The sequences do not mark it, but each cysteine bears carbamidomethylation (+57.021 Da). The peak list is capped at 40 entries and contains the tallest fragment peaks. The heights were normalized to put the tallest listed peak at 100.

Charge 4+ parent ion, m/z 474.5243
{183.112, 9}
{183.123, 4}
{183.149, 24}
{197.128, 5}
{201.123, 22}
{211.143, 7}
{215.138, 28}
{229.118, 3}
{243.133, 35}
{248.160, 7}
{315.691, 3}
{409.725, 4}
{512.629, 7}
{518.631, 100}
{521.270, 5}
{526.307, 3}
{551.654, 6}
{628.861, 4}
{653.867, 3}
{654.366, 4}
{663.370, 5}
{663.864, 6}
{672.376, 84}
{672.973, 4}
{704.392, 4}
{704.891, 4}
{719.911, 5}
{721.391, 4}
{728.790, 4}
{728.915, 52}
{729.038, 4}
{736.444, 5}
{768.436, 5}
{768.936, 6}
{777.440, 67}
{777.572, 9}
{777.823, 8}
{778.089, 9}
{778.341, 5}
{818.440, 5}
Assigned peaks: 248.16: y_2, 521.27: y_4, 721.39: y_6, 818.44: y_7, 409.73: y_7++, 628.86: y_11++, 672.38: y_12++, 728.92: y_13++, 777.44: y_14++, 518.63: y_14+++, 551.65: y_15+++, 243.13: b_2, 663.37: y_12-H2O++, 663.86: y_12-NH3++, 719.91: y_13-H2O++, 768.44: y_14-H2O++, 768.94: y_14-NH3++, 215.14: a_2, 183.11: int(IS-H2O), 183.15: int(PI-CO), 197.13: int(VP), 201.12: int(IS), 211.14: int(PI), 229.12: int(EV)
Candidates, best first: {"IEVPISGRPKPSISWTK": "99%"}
Modified residues: none; Elemental formula: C87H143N23O24; Monoisotopic mass: 1894.0676 Da; Mass error: +0.2 ppm; Cleavages seen: 9 of 16; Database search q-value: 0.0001

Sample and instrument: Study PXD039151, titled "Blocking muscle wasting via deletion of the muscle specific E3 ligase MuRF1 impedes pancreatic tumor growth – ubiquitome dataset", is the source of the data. Species of origin: Mus musculus. Experimental condition: material: tibialis anterior muscle (pooled); extract: diGly (K-ε-GG) ubiquitin remnant peptide enrichment. Proteins were proteolysed with trypsin. Acquisition: HCD on Orbitrap Fusion Lumos.